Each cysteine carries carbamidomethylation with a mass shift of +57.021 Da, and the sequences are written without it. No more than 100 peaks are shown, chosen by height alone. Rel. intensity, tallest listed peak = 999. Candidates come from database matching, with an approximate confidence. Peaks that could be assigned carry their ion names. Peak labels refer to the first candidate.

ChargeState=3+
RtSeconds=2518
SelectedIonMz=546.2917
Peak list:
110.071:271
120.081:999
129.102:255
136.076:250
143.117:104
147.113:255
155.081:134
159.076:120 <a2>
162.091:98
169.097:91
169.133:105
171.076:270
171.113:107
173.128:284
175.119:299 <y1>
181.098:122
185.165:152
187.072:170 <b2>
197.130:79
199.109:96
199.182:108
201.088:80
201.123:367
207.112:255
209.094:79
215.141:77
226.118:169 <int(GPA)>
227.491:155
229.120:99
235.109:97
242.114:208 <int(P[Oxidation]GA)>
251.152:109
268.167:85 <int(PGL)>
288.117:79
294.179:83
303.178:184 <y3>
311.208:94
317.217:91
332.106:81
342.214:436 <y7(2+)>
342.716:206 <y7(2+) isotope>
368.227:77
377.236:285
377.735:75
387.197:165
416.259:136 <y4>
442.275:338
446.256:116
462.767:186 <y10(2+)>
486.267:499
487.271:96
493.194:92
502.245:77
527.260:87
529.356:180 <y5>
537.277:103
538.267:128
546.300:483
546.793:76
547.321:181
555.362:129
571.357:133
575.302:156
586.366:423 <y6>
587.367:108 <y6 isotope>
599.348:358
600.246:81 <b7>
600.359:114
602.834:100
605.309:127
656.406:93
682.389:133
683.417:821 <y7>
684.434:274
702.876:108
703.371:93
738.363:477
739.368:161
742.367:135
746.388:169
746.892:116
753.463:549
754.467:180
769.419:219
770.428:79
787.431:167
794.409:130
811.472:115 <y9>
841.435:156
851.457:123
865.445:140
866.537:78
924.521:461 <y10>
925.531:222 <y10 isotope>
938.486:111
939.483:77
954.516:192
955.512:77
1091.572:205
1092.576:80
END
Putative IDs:
1) GEMGPAGIP[Oxidation]GAPGLIGAR - 90%
Chemical formula: C70H117N21O22S | Error: +7.9 ppm | Backbone bonds with an ion: 10 of 17 | From protein: Collagen alpha-1(III) chain (COL3A1, P04258) | Location: 240-257

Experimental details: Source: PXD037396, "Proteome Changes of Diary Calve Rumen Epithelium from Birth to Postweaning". Material from Bos taurus was analysed. Sample details: strain: Holstein; material: rumen epithelium. Digestion was done with trypsin. For these measurements the instrument was Q Exactive HF and fragmentation was done by HCD.